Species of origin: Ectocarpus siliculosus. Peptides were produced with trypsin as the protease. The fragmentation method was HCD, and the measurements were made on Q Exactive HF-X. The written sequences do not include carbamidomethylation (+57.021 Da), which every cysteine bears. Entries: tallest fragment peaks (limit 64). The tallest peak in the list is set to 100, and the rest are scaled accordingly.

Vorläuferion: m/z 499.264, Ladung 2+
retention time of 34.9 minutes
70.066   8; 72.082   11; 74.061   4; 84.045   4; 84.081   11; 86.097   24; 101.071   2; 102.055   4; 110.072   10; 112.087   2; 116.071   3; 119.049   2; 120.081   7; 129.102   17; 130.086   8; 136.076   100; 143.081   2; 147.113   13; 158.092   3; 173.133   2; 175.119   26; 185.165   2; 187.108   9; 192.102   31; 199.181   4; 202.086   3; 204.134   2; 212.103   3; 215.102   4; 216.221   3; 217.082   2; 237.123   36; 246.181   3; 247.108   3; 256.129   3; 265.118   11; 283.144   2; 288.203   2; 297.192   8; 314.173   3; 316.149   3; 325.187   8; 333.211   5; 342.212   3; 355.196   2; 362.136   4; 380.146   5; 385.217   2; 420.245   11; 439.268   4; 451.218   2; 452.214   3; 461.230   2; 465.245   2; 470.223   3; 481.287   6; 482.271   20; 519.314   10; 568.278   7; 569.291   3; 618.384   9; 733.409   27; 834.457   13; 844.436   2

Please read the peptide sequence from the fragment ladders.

For precursor m/z 499.264 and charge 2+: neutral mass 996.513 Da.

Here is the y series, read from the C-terminus and starting from water plus a proton (19.018):
y1 147.113: +128.095 = K
y2 246.181: +99.068 = V
y3 333.211: +87.030 = S
y4 420.245: +87.034 = S
y5 519.314: +99.069 = V
y6 618.384: +99.070 = V
y7 733.409: +115.025 = D
y8 834.457: +101.048 = T
Last y ion to whole peptide (MH+): 163.06 = Y

b series from the N-terminal end, starting value H+ (1.007):
b2 265.118: +264.111 = a gap that may be T + Y (this step gives no order)
b3 380.146: +115.028 = D

The matching sequence is YTDVVSSVK, which has a calculated mass of 996.513 Da.

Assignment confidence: 99%
Peak annotations: 72.082 (imm. V), 74.061 (imm. T), 84.081 (imm. K-NH3), 129.102 (y_1-H2O), 130.086 (y_1-NH3), 136.076 (imm. Y), 147.113 (y_1), 187.108 (int(VS)), 215.102 (int(DV)), 217.082 (int(TD)), 237.123 (a_2), 246.181 (y_2), 247.108 (b_2-H2O), 265.118 (b_2), 314.173 (int(DVV)), 316.149 (int(TDV)), 333.211 (y_3), 362.136 (b_3-H2O), 380.146 (b_3), 420.245 (y_4), 519.314 (y_5), 618.384 (y_6), 733.409 (y_7), 834.457 (y_8)